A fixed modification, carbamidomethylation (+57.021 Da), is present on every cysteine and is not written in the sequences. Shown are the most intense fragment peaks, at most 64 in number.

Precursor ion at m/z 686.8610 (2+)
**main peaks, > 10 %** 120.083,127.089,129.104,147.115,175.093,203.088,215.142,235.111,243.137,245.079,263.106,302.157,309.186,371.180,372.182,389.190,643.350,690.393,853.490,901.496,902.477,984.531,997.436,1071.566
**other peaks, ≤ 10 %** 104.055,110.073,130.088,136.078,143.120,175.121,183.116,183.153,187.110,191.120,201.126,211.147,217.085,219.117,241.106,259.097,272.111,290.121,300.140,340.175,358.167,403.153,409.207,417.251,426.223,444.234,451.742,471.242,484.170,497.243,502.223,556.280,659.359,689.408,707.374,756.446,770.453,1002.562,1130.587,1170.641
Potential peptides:
#1 AMVSMPLPEGNVK, near certain
Mods: none; Elemental formula: C59H101N15O18S2; Calculated mass: 1371.6890 Da; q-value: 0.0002; Source protein: UDP-N-acetylglucosamine 1-carboxyvinyltransferase (murAB, A0A1D2LBL5); Location: 80-92; Observed mass: 1371.707 Da
Annotated peaks: {"853.490": "y8", "643.350": "y6", "203.088": "b2", "175.093": "a2", "371.180": "b4-H2O", "1071.566": "y10", "129.104": "y1-H2O", "389.190": "b4", "302.157": "b3", "147.115": "y1", "984.531": "y9", "104.055": "imm. M", "417.251": "y4", "497.243": "int. PEGNV", "187.110": "int. VS", "1170.641": "y11", "130.088": "y1-NH3", "502.223": "b5-H2O", "183.153": "int. PL-CO", "211.147": "int. PL"}

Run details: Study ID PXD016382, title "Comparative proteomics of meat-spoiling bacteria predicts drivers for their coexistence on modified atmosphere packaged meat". Sample conditions: material: bacterial cells; medium: meat simulation medium; time: exponential growth phase. Cleaved with trypsin. Peptides were fragmented with HCD and the spectra were recorded on Q Exactive HF-X.